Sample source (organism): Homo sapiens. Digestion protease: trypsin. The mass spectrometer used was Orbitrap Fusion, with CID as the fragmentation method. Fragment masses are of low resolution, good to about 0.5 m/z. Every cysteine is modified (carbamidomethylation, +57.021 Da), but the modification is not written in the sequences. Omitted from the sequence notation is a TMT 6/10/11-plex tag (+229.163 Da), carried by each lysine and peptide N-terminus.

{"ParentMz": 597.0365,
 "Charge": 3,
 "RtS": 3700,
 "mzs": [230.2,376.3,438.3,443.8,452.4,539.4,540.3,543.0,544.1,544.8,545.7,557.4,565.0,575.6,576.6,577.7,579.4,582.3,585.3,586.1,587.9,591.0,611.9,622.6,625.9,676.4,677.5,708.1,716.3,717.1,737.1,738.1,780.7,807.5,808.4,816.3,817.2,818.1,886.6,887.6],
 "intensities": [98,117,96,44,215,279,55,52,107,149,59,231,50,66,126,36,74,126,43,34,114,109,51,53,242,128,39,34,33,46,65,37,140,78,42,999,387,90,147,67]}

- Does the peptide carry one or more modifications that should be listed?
  No, nothing to report.

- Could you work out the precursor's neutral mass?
  Neutral mass: 1788.088 Da; formula: (m/z − 1.00728) × 3.

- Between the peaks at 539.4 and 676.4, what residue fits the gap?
  Observed difference: 137.0. Matching residue: histidine (H). Residue mass: 137.1.

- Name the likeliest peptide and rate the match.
  1) STQKPLHYK (confidence 0.99)

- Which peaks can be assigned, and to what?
  376.3 → y1
452.4 → b4++
539.4 → y2
540.3 → y2 13C
557.4 → b6++
622.6 → y6++
625.9 → b7++
676.4 → y3
677.5 → y3 13C
737.1 → y8++
886.6 → y5
887.6 → y5 13C